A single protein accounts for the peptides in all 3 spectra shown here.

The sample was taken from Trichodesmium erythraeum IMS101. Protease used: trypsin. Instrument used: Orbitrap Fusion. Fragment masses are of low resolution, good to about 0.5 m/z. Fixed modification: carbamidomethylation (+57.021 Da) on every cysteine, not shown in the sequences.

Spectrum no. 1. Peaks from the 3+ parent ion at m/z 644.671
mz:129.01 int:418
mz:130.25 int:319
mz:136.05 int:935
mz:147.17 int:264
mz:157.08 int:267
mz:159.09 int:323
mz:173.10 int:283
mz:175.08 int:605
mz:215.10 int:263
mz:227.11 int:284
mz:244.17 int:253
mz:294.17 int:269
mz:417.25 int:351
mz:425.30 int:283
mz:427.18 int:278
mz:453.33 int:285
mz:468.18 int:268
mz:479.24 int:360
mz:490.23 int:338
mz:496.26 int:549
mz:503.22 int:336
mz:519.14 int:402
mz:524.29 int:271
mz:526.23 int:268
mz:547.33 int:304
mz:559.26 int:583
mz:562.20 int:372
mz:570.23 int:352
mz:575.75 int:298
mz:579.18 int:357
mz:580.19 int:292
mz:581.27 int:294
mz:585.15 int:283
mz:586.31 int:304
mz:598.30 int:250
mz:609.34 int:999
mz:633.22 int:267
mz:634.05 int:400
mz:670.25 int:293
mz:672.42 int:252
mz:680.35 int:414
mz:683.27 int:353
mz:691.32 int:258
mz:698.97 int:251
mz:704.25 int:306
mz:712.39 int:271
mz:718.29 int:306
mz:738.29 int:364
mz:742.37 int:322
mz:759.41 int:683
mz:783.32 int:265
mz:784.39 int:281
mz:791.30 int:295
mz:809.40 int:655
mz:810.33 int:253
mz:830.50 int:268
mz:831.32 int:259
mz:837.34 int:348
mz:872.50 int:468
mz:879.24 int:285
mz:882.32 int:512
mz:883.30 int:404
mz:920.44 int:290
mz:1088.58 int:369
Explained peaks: y1+ 175.08, y3+ 425.30, y4+ 496.26, y5+ 609.34, y6+ 680.35, y7+ 809.40, y9++ 526.23, y10++ 575.75, b5+ 579.18, b7+ 783.32, b8+ 882.32, b10++ 562.20, b16++ 879.24, y1-H2O+ 157.08, y2-H2O+ 294.17, y8-NH3+ 920.44, b4-H2O+ 490.23, immonium Y 136.05, y7+ M+1 810.33
Top candidate: KYSEAM[Oxidation]GVLQEALAIHR - 99%

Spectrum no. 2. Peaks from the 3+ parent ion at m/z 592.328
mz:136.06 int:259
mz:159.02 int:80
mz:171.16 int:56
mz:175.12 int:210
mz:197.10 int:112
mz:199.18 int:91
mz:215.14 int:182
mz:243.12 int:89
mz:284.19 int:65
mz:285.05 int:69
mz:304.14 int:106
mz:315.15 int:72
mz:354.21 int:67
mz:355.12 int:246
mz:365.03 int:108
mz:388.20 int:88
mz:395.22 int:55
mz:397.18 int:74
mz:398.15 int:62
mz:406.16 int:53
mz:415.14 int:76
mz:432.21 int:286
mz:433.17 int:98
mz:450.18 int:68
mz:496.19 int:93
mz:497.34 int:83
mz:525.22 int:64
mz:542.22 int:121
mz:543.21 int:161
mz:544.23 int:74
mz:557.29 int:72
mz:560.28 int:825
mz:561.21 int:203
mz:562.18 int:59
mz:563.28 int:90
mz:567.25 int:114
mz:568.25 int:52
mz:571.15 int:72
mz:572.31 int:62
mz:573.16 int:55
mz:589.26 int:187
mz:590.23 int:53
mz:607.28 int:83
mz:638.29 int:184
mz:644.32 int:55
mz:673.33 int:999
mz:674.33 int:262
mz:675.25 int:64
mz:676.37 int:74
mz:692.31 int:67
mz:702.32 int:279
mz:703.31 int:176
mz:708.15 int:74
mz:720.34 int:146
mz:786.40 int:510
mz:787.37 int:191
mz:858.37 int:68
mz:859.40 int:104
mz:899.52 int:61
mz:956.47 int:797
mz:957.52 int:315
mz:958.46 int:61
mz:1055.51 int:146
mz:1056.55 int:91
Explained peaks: y1+ 175.12, y2+ 304.14, y3+ 432.21, y4+ 560.28, y5+ 673.33, y6+ 786.40, y7+ 899.52, y7++ 450.18, y8+ 956.47, y9+ 1055.51, b2+ 243.12, b3+ 406.16, b5+ 607.28, b6+ 720.34, y3-NH3+ 415.14, y4-H2O+ 542.22, y4-NH3+ 543.21, y12-H2O++ 676.37, b3-H2O+ 388.20, b5-H2O+ 589.26, b6-H2O+ 702.32, b8-H2O+ 858.37, b8-NH3+ 859.40, a2+ 215.14, a6+ 692.31, immonium Y 136.06, y3+ M+1 433.17, y4-NH3+ M+1 544.23, y4+ M+1 561.21, y5+ M+1 674.33, y6+ M+1 787.37, y8+ M+1 957.52, y9+ M+1 1056.55
Top candidate: EIYSNLVGLLLQQER - 99%

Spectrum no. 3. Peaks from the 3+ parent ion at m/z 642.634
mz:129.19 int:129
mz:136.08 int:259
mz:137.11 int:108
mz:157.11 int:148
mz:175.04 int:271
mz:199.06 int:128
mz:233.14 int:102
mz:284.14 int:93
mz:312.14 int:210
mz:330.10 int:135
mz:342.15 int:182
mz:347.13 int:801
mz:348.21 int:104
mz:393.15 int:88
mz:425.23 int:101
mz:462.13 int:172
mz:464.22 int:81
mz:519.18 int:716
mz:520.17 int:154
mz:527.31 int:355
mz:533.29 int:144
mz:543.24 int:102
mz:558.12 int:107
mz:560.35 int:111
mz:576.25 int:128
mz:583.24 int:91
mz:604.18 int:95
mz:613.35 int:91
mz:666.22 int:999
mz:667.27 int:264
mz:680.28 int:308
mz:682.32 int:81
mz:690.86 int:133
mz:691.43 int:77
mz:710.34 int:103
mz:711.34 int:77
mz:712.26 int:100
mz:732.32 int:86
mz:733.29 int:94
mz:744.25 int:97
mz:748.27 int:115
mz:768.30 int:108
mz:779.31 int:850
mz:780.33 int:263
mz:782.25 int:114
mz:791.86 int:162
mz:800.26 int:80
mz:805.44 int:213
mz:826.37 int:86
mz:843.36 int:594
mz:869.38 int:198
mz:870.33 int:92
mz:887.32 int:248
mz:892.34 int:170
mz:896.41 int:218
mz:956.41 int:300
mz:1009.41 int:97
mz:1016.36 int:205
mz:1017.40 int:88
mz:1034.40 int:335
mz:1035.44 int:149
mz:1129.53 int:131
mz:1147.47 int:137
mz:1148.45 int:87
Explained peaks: y1+ 175.04, y3+ 347.13, y4+ 462.13, y5+ 519.18, y6+ 666.22, y7+ 779.31, y8+ 892.34, b8+ 800.26, b9+ 887.32, b10+ 1034.40, b11+ 1147.47, b14++ 733.29, y3-NH3+ 330.10, b8-H2O+ 782.25, b10-H2O+ 1016.36, y7+ M+1 780.33, b10-H2O+ M+1 1017.40, b10+ M+1 1035.44, b11+ M+1 1148.45
Top candidate: EGSGKPEDSFILFGDGDR - 99%

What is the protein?
Tetratricopeptide TPR_2 (Tery_0607, Q118M3).

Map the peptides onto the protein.
KYSEAMGVLQEALAIHR (94-110), EIYSNLVGLLLQQER (527-541), EGSGKPEDSFILFGDGDR (826-843).

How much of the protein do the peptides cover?
Covered residues: 50/957 (5%).